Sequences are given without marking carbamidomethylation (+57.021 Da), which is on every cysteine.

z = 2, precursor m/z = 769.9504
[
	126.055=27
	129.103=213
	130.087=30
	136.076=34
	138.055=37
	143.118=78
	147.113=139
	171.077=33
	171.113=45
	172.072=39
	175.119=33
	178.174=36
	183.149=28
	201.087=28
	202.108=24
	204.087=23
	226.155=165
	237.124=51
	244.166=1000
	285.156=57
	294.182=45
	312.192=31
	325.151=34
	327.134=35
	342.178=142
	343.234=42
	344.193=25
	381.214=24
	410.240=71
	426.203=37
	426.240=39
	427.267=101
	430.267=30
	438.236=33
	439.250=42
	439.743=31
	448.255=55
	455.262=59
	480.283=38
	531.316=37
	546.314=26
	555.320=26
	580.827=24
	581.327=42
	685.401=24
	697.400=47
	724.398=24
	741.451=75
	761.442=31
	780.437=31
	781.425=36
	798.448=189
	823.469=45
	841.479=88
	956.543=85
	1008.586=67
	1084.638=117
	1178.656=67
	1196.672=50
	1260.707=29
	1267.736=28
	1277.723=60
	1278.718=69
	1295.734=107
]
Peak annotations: y2+ 244.166; y1-H2O+ 129.103; b8+ 798.448; y2-H2O+ 226.155; b4+ 342.178; y1+ 147.113; y10+ 1084.638; b13+ 1295.734; a5+ 427.267; y9+ 956.543; a2+ 143.118; y7+ 741.451; b13-NH3+ 1278.718; b12-H2O+ 1178.656; b10+ 1008.586; b13-H2O+ 1277.723; b5+ 455.262; b3+ 285.156; b9++ 448.255; b12+ 1196.672; b7+ 697.400; internal TPI-H2O 294.182; b2+ 171.113; y3+ 343.234; b9-H2O++ 439.250; internal NG 172.072; y5+ 531.316; b8-NH3+ 781.425; b4-NH3+ 325.151; b5-NH3+ 438.236; b9-NH3++ 439.743; internal TPI 312.192; p-NH3++ 761.442; b8-H2O+ 780.437; y4+ 430.267; y1-NH3+ 130.087; a13+ 1267.736; b11++ 555.320; b11-H2O++ 546.314; internal KNT 344.193
Candidate sequences:
1. GLNGIKNTPITSVPK | 0.99
Modified residues: none
Monoisotopic mass: 1537.8828 Da
Cleavages seen: 13 of 14
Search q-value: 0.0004
Precursor neutral mass: 1537.886 Da
Order not shown by the fragments: G1-L2

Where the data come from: Proteins were cut into peptides with trypsin. Tandem mass spectra were obtained on Orbitrap Fusion Lumos by means of HCD fragmentation.